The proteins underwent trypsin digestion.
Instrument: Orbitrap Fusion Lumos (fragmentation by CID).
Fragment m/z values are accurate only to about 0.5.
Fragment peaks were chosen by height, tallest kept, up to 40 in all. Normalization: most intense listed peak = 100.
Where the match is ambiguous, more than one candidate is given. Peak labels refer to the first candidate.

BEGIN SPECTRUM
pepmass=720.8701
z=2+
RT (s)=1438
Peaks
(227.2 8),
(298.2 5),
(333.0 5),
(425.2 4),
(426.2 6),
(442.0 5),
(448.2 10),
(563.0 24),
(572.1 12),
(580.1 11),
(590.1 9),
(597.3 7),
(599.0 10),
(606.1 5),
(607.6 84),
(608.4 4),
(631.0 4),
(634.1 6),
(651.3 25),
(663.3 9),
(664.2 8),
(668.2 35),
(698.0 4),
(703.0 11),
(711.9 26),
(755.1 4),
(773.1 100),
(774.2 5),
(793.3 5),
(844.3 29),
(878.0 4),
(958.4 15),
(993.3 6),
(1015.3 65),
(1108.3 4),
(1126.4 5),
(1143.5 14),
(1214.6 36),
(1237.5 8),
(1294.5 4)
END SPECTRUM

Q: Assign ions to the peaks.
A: 333.0: y3 +EGK | 448.2: y4 +D | 563.0: y5 +D | 773.1: y7 +PL | 844.3: y8 +A | 958.4: y9 +N | 1015.3: y10 +G | 1143.5: y11 +Q | 572.1: y11^2 | 1214.6: y12 +A | 607.6: y12^2 | 227.2: b2 +II | 298.2: b3 +A | 426.2: b4 +Q | 597.3: b6 +GN | 668.2: b7 +A | 993.3: b10 +PLD | 1108.3: b11 +D | 1237.5: b12 +E | 1294.5: b13 +G | 1126.4: y11-NH3 | 580.1: b6-NH3 | 651.3: b7-NH3 | 711.9: parent-H2O^2 | 774.2: y7+i

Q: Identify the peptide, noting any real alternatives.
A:
#1 IIAQGNAPLDDEGK (0.99)